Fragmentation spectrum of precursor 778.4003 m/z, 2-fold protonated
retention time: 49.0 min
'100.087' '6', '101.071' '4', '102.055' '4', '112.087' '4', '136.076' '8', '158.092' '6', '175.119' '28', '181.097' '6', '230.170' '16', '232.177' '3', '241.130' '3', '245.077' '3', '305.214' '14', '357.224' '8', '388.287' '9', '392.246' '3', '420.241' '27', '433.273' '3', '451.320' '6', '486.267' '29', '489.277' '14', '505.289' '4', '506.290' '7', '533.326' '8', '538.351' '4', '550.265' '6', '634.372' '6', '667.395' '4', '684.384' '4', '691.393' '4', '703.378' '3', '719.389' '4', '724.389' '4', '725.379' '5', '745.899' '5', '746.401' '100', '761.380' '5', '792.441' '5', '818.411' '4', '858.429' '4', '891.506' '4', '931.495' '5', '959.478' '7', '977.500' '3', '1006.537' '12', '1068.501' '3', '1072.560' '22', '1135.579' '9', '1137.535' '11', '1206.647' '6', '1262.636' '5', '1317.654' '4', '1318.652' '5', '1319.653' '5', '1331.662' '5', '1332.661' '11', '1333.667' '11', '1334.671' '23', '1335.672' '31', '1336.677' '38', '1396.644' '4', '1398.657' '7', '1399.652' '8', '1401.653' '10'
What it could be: {"(+304.21)-DITGTVDEVM(+15.99)R": "99%"}
Modified residues: a TMTpro tag on the N-terminus and oxidation on M10; Formula: C58[13C]7H111N15[15N]2O24S; Calculated monoisotopic mass: 1554.7884 Da; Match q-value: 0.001; Observed mass: 1554.786 Da
Ions assigned:
102.06 imm E
112.09 imm R-NH3
158.09 y1-NH3
175.12 y1
305.21 intact tag
357.22 y3-CH4SO
392.25 a1
420.24 b1
486.27 y4-CH4SO
533.33 b2
550.27 y4
634.37 b3
691.39 b4
746.40 parent-CH4SO^2
792.44 b5
858.43 y8-CH4SO
891.51 b6
959.48 y9-CH4SO
1006.54 b7
1072.56 y10-CH4SO
1135.58 b8

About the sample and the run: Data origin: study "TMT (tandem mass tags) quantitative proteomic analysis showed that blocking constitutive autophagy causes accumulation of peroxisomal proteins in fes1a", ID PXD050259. The sample comes from Arabidopsis thaliana. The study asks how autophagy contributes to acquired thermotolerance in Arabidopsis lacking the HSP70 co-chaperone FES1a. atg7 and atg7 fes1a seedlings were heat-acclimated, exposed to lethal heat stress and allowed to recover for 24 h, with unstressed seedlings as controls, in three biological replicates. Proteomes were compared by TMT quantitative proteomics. Conditions of this sample: material: seedlings; medium: MS solid medium. Digestion of the proteins employed trypsin. Acquired on Q Exactive HF with HCD.